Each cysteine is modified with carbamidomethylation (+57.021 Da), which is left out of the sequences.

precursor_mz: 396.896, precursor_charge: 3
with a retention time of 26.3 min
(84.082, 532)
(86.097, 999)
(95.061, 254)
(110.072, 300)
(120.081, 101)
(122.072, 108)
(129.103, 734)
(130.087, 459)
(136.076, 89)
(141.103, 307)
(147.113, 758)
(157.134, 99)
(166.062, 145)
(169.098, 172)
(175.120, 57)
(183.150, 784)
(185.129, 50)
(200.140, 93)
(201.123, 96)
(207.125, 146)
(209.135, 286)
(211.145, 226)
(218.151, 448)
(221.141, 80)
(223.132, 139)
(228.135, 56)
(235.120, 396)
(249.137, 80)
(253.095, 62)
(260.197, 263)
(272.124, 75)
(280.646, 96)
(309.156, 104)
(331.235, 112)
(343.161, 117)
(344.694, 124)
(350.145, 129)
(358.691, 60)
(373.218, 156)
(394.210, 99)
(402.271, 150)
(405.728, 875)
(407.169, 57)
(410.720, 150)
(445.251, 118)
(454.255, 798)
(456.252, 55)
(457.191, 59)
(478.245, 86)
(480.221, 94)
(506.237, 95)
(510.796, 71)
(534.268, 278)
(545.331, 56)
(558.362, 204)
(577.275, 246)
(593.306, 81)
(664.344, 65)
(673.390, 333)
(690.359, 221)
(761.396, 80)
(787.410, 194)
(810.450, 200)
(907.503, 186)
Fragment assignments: 86.097 [immonium L/I] | 405.728 [y8++] | 454.255 [y9++] | 183.150 [internal-PL-CO] | 147.113 [y1] | 129.103 [y1-H2O] | 84.082 [immonium K-NH3] | 130.087 [y1-NH3] | 218.151 [y2] | 235.120 [internal-PH] | 673.390 [y7] | 141.103 [a2] | 110.072 [immonium H] | 577.275 [internal-PHDGVA] | 211.145 [internal-PL] | 558.362 [y6] | 810.450 [y8] | 787.410 [b8] | 907.503 [y9] | 169.098 [b2] | 373.218 [y11+++] | 402.271 [y4] | 207.125 [internal-PH-CO] | 350.145 [internal-PHD] | 445.251 [y9-H2O++] | 343.161 [internal-DGVA] | 331.235 [y3] | 394.210 [b8++] | 157.134 [internal-AI-CO] | 201.123 [y2-NH3] | 506.237 [internal-PHDGV] | 200.140 [y2-H2O] | 272.124 [internal-DGV] | 510.796 [y10++] | 253.095 [internal-HD] | 407.169 [internal-PHDG] | 228.135 [internal-GVA] | 185.129 [internal-AI]
Candidate peptides: {"APLPHDGVAIAK": "99%"}
Formula: C54H89N15O15; Bond coverage: 10 of 11; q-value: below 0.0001; Source protein: Glutamine amidotransferase domain-containing protein (FUG_LOCUS89264, A0A2H3HSQ6); Organism: Gibberella zeae; Precursor neutral mass: 1187.666 Da

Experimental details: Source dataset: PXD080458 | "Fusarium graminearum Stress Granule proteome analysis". Biological source: Fusarium graminearum. Experimental condition: extract: stress granule-enriched fraction. Protease: trypsin. These spectra were measured on Q Exactive.